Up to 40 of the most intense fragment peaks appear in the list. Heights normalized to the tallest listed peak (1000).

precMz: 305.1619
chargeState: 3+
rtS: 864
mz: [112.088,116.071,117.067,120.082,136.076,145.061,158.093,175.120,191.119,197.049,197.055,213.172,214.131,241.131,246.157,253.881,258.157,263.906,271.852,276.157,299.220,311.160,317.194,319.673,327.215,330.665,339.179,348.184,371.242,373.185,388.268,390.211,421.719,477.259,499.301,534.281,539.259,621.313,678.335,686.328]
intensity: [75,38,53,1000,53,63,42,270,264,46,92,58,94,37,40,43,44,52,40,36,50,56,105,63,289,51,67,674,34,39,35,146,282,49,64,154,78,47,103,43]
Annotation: F immonium at 120.082; y6^2+ at 348.184; y7^2+ at 421.719; y1 at 175.120; a2 at 191.119; y4-NH3 at 534.281; y6-NH3 at 678.335; R-NH3 immonium at 112.088; y6-H2O^2+ at 339.179; y5^2+ at 319.673; internal-GS at 145.061; y5-NH3^2+ at 311.160; Y immonium at 136.076; internal-GS-CO at 117.067; y3-NH3 at 477.259; y5-NH3 at 621.313; y1-NH3 at 158.093; y4^2+ at 276.157
Assignment: AFGSGYRR (99%)
Modified residues: none
Error: +7.9 ppm
Intensity explained: 69%
Cleavages seen: 5 of 7
Source protein: Eukaryotic translation initiation factor 4B (EIF4B, P23588)
Protein positions: 280-287
Organism: Homo sapiens
Order not fixed by the main ion series: G5-R7

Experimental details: The sample was taken from Homo sapiens. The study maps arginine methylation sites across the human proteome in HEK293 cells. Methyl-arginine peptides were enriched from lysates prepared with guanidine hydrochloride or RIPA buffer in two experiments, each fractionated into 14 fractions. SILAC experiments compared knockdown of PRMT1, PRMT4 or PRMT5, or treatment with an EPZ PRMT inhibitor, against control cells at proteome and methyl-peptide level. The sample: strain: HEK293; material: cells; fraction: 11. Digestion protease: trypsin. MS2 fragmentation method: HCD.